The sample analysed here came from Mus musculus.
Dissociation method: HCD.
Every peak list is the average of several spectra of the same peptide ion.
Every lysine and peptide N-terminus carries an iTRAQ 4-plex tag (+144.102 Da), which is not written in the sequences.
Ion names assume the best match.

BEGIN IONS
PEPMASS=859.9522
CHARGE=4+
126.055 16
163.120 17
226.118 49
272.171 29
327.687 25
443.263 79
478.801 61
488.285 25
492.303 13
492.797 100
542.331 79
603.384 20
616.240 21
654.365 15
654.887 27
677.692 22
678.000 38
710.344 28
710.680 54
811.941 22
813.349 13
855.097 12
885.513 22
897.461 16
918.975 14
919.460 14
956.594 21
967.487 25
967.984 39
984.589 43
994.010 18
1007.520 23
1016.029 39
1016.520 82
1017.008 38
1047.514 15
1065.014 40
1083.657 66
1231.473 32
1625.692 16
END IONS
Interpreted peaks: 272.171 y2, 654.365 y5, 327.687 y5 2+, 967.984 y17 2+, 678.000 y18 3+, 1065.014 y19 2+, 710.344 y19 3+, 1007.520 y27 3+, 603.384 b2, 885.513 b5, 443.263 b5 2+, 984.589 b6, 492.797 b6 2+, 1083.657 b7, 542.331 b7 2+, 654.887 b9 2+, 918.975 y17-H3PO4 2+, 967.487 y18-H3PO4 2+, 1016.029 y19-H3PO4 2+, 956.594 a6, 226.118 internal-PQ, 710.680 y19 3+ iso1, 1016.520 y19-H3PO4 2+ iso1, 1017.008 y19-H3PO4 2+ iso2
Peptide candidates:
* KWPQGVVPQPPPSTPATTEITTT[Phospho]PERPR, probability 0.30
* KWPQGVVPQPPPST[Phospho]PATTEITTTPERPR, probability 0.15
* KWPQGVVPQPPPS[Phospho]TPATTEITTTPERPR, probability 0.10
* KWPQGVVPQPPPSTPATTEITT[Phospho]TPERPR, probability 0.10
The fragments leave the site open.